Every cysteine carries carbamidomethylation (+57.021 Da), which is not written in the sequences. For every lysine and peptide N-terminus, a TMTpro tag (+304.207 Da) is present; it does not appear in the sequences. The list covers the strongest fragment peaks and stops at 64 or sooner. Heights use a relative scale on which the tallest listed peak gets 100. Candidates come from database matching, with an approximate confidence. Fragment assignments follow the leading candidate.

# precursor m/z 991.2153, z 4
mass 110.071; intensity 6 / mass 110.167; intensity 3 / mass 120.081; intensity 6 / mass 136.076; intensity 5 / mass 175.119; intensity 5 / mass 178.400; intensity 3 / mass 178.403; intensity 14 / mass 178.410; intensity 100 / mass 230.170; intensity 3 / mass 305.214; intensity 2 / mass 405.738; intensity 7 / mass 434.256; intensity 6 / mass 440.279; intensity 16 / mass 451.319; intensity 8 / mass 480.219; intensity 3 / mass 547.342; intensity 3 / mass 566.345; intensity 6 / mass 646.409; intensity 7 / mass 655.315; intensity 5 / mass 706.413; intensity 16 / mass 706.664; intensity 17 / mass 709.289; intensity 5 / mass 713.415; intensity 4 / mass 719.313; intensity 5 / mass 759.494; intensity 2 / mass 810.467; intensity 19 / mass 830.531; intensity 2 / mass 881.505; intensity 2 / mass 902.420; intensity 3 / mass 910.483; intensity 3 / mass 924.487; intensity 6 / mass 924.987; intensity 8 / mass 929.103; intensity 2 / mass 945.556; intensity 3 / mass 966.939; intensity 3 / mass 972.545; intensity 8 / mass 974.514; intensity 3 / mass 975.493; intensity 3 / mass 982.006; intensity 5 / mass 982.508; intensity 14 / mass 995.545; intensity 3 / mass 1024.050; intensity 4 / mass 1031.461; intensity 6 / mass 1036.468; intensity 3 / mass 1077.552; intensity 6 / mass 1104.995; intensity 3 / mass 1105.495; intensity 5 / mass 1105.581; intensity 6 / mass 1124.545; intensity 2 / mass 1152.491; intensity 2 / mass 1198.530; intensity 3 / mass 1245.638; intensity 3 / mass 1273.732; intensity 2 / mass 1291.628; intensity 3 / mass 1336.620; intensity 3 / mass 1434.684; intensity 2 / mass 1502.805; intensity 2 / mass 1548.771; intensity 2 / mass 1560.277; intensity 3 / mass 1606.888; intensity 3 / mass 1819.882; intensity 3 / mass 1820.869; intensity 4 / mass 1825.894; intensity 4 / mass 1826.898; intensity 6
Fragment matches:
451.32 y1 +K
566.35 y2 +D
713.42 y3 +F
810.47 y4 +P
405.74 y4 2+
881.51 y5 +A
995.55 y6 +N
902.42 b13 2+
966.94 b14 2+ +E
1031.46 b15 2+ +E
1105.00 b16 2+ +F
110.07 imm H
120.08 imm F
305.21 cleaved tag
1105.50 b16 2+ M+1
Matches:
1. M(+15.99)TSAFIDHFGFNDEEFGEQEESVNAPFDK (highly likely)
Share of listed intensity explained: 20%
Cleavages seen: 10 of 28
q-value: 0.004
From protein: Serine/threonine-protein phosphatase 6 regulatory subunit 1 (PPP6R1, Q9UPN7)
Neutral mass: 3960.832 Da
Residues the ladder does not order: M1-D13, G17-V23

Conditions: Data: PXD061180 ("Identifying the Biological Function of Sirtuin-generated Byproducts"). Organism: Homo sapiens. The protease here was trypsin. Data were collected with HCD fragmentation on Orbitrap Fusion Lumos.